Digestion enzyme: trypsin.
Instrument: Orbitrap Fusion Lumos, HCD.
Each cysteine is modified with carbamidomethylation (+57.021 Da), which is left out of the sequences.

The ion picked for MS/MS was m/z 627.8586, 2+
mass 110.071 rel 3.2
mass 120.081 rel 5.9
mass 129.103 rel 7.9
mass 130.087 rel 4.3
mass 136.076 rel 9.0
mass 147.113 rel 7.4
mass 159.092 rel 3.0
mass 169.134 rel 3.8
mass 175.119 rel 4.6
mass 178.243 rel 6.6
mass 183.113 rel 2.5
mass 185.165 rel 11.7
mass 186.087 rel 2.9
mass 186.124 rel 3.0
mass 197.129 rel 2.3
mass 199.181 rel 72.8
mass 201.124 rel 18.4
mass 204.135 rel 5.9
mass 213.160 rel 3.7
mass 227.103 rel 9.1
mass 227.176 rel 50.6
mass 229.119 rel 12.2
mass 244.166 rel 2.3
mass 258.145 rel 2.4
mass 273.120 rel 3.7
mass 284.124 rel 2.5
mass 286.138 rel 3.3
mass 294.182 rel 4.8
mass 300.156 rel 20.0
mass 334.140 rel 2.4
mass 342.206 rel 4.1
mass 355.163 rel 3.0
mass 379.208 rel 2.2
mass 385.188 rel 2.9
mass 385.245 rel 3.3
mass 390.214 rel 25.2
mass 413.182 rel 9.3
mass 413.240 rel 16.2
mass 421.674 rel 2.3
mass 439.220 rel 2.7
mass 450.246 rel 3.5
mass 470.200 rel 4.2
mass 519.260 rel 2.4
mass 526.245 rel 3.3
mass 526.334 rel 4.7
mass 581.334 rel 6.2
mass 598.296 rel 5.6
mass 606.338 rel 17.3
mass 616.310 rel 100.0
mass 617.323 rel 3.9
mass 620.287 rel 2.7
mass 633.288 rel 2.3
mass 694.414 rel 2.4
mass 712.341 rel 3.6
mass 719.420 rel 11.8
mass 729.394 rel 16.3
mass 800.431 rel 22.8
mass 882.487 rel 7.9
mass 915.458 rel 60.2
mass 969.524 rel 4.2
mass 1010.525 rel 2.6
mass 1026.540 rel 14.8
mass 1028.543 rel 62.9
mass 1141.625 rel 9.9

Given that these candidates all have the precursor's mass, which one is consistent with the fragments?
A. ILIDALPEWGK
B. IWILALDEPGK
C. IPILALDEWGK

ILIDALPEWGK (A). Tally of matched b and y ions: 11 for A, 4 for B and 5 for C.

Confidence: high, 99%
Fragment matches:
- 147.11: y1
- 204.14: y2
- 390.21: y3
- 519.26: y4
- 616.31: y5
- 729.39: y6
- 800.43: y7
- 915.46: y8
- 1028.54: y9
- 1141.63: y10
- 227.18: b2
- 129.10: y1-H2O
- 130.09: y1-NH3
- 186.12: y2-H2O
- 598.30: y5-H2O
- 1010.53: y9-H2O
- 199.18: a2
- 227.10: internal PE
- 300.16: internal IDA
- 413.18: internal PEW
- 413.24: internal LIDA
- 159.09: immonium W
Another precursor seems to contribute: DLGSYIGVAGFR, 2+, precursor 627.83. Ions: y1 175.12, b2 229.12, b3 286.14, y3 379.21, y4 450.25, y6 606.34, y7 719.42, y8 882.49, y10 1026.54